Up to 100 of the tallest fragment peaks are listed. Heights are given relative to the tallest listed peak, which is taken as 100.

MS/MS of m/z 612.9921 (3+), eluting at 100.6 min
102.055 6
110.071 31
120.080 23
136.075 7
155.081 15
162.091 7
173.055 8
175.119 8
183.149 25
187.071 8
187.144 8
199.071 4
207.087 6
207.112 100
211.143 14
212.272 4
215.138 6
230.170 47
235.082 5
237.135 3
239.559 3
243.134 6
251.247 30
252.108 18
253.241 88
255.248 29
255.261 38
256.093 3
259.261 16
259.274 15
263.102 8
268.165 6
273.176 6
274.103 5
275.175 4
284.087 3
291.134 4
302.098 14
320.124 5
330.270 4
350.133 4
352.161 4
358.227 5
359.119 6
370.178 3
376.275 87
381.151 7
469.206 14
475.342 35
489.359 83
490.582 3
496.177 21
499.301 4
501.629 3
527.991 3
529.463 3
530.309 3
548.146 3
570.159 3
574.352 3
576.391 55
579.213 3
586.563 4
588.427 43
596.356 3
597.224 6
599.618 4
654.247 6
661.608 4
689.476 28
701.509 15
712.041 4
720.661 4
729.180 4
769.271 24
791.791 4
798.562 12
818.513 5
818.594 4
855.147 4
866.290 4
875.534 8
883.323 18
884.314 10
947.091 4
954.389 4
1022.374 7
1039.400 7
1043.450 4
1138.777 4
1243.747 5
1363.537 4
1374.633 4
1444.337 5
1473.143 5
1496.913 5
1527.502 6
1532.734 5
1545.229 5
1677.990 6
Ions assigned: 376.275 y1+ +K(tmt); 489.359 y2+ +L; 588.427 y3+ +V; 701.509 y4+ +L; 798.562 y5+ +P; 252.108 b2+ +HN; 381.151 b3+ +E; 496.177 b4+ +D; 597.224 b5+ +T; 654.247 b6+ +G; 769.271 b7+ +D; 883.323 b8+ +N; 1039.400 b10+ +VG; 235.082 b2-NH3+; 579.213 b5-H2O+; 866.290 b8-NH3+; 1022.374 b10-NH3+; 256.093 internal-DTG-H2O; 268.165 internal-GPL; 274.103 internal-DTG; 359.119 internal-NED; 102.055 imm. E; 110.071 imm. H; 230.170 cleaved tag
What it could be:
  HNEDTGDNVGPLVLK(tmt) [0.99]
Modifications: a TMT 6/10/11-plex tag on K15 | Chemical formula: C76[13C]4H130N21[15N]O27 | Mass error: -1.9 ppm | Intensity explained: 36% | Bonds covered: 12 of 14 | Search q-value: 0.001 | Protein's organism: Mytilus galloprovincialis | Observed mass: 1835.954 Da | Order not shown by the fragments: H1-N2, V9-G10

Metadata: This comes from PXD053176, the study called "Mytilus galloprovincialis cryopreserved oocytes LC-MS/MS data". The biological material was derived from Mytilus galloprovincialis. Experimental condition: material: oocytes; multiplexed conditions: seawater control, DMSO 1.5 M, ethylene glycol 1.5 M, each cryoprotectant with flash freezing or monitored slow freezing; fraction: 1. Proteins were digested with trypsin. Spectra were acquired on LTQ Orbitrap Elite.